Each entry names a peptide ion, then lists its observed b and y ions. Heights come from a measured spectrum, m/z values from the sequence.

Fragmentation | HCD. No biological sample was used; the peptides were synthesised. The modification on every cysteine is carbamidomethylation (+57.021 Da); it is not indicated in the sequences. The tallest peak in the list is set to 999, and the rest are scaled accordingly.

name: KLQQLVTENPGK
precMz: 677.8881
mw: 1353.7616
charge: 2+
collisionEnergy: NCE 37
- [301.19,999] y3
- [204.13,244] y2
- [415.23,179] y4
- [645.32,179] y6
- [147.11,146] y1
- [744.39,107] y7
- [710.46,74] b6
- [857.47,74] y8
- [242.19,66] b2
- [611.39,60] b5
- [544.27,58] y5
- [370.24,55] b3
- [1054.59,53] b9
- [940.55,41] b8
- [985.53,36] y9
- [498.30,30] b4
- [1113.59,25] y10
- [1226.67,24] y11
- [811.50,23] b7
- [557.30,20] y10 2+
- [406.26,18] b7 2+
- [493.27,5] y9 2+
- [1208.66,5] b11
- [355.73,4] b6 2+
- [372.70,2] y7 2+

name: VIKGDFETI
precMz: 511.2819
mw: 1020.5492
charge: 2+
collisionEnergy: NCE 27
- [233.15,999] y2
- [132.10,680] y1
- [789.41,672] b7
- [809.40,519] y7
- [890.46,411] b8
- [213.16,237] b2
- [445.73,150] b8 2+
- [395.21,124] b7 2+
- [513.30,97] b5
- [922.49,97] y8
- [660.37,83] b6
- [398.28,18] b4
- [341.25,18] b3
- [362.19,15] y3
- [330.69,14] b6 2+
- [509.26,8] y4
- [681.31,7] y6
- [257.16,4] b5 2+

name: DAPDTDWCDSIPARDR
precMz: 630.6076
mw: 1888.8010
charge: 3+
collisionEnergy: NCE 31
- [803.85,999] y13 2+
- [746.34,953] y12 2+
- [638.30,812] y10 2+
- [852.38,711] y14 2+
- [407.73,349] y7 2+
- [695.81,317] y11 2+
- [545.26,264] y9 2+
- [175.12,232] y1
- [187.07,102] b2
- [614.34,89] y5
- [465.24,86] y8 2+
- [307.67,78] y5 2+
- [727.42,39] y6
- [929.48,23] y8
- [887.89,22] y15 2+
- [290.15,21] y2
- [284.12,20] b3

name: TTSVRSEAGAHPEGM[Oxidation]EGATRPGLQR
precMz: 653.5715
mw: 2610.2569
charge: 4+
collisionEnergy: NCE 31
- [757.87,999] y14 2+
- [960.47,628] b10
- [505.58,512] y14 3+
- [549.27,483] b11 2+
- [1097.53,264] b11
- [478.28,235] y9 2+
- [644.82,192] y12 2+
- [551.27,130] y15 3+
- [570.34,120] y5
- [709.35,117] y13 2+
- [761.38,109] b7
- [175.12,104] y1
- [616.31,91] y11 2+
- [203.10,75] b2
- [828.87,64] b16 2+
- [617.64,62] y18 3+
- [662.32,50] b13 2+
- [813.06,49] b24 3+
- [889.44,46] b9
- [857.38,39] b17 2+
- [892.90,38] b18 2+
- [681.32,33] b20 3+
- [803.73,31] y23 3+
- [303.18,28] y2
- [285.67,28] y5 2+